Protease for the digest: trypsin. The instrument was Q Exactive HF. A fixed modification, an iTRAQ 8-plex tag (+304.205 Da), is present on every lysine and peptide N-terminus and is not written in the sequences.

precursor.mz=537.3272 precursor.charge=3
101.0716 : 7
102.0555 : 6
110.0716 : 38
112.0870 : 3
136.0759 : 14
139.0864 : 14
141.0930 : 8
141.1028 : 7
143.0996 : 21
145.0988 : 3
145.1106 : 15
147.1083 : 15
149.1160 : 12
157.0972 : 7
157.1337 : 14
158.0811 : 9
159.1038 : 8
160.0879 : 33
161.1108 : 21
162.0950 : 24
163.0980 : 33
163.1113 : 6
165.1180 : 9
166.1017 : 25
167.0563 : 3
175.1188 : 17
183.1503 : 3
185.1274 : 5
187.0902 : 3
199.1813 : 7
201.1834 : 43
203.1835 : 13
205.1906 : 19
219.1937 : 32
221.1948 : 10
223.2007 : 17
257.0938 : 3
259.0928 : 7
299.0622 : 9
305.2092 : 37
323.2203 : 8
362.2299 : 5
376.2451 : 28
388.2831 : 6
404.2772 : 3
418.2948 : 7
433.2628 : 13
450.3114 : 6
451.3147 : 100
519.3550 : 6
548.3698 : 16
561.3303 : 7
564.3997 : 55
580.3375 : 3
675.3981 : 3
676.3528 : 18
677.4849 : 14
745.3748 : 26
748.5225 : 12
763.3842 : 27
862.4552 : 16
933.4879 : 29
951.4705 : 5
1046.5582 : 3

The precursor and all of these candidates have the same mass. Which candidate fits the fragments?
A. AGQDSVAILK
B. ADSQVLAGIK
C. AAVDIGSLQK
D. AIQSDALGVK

A
Count the b and y ions that match: 12 for A, 4 for B, 2 for C and 3 for D.

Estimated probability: 99%
Peak labels: 451.3147 (y1), 564.3997 (y2), 677.4849 (y3), 748.5225 (y4), 376.2451 (b1), 433.2628 (b2), 561.3303 (b3), 676.3528 (b4), 763.3842 (b5), 862.4552 (b6), 933.4879 (b7), 1046.5582 (b8), 745.3748 (b5-H2O), 101.0716 (imm. Q), 305.2092 (intact tag)